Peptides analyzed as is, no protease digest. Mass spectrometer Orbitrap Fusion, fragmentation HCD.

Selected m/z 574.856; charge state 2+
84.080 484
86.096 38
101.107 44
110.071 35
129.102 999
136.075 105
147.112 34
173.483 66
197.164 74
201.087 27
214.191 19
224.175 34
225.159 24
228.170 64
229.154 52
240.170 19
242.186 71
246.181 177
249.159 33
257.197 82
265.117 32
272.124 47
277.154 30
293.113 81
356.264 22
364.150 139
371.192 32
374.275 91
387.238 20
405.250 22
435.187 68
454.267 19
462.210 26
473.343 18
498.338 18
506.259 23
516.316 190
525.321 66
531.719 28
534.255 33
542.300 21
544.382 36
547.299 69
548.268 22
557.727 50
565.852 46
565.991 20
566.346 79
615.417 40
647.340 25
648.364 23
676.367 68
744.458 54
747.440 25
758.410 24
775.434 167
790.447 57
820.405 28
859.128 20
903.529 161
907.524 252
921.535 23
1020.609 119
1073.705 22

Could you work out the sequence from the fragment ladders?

Precursor record: m/z 574.856 | charge 2+ | neutral mass 1147.697 Da.

In the y series, reading runs from the C-terminus and begins at water plus a proton (19.018):
y2 246.181: +227.163 = a gap that may be K + V (this step gives no order)
y3 374.275: +128.094 = K
y4 473.343: +99.068 = V
y5 544.382: +71.039 = A
y6 615.417: +71.035 = A
y7 744.458: +129.041 = E
y8 907.524: +163.066 = Y
y9 1020.609: +113.085 = L/I
How far from the last y ion to MH+? 128.10 = K

The b series is read from the N-terminus and starts from a proton (1.007):
b2 242.186: +241.179 = a gap that may be K + L/I (this step gives no order)
b3 405.250: +163.064 = Y
b(n) 676.367: +271.117 = a gap that may be D + R (this step gives no order)
b(n) 775.434: +99.067 = V
b(n) 903.529: +128.095 = K
What remains between the final b ion and the whole peptide (MH+, less water)? 227.17 = a gap that may be K + V (this step gives no order)

These steps get as far as KLYEAAVK(227.163 Da), leaving the gaps open. Any L could be I.

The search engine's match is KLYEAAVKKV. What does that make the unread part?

227.163 = KV (calculated 227.163)
The whole peptide comes to 1147.696 Da, against 1147.697 measured.

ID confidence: near certain, 99%
Identified fragments: 246.181 y2, 374.275 y3, 473.343 y4, 544.382 y5, 615.417 y6, 744.458 y7, 907.524 y8, 454.267 y8^2, 1020.609 y9, 242.186 b2, 405.250 b3, 676.367 b6, 775.434 b7, 903.529 b8, 516.316 b9^2, 228.170 y2-18, 229.154 y2-17, 356.264 y3-18, 224.175 b2-18, 225.159 b2-17, 387.238 b3-18, 758.410 b7-17, 101.107 a1, 214.191 a2, 747.440 a7, 565.852 precursor-18^2, 566.346 precursor-17^2, 272.124 int(EAA), 364.150 int(YEA), 371.192 int(EAAV), 435.187 int(YEAA), 84.080 imm K-17, 86.096 imm L/I, 136.075 imm Y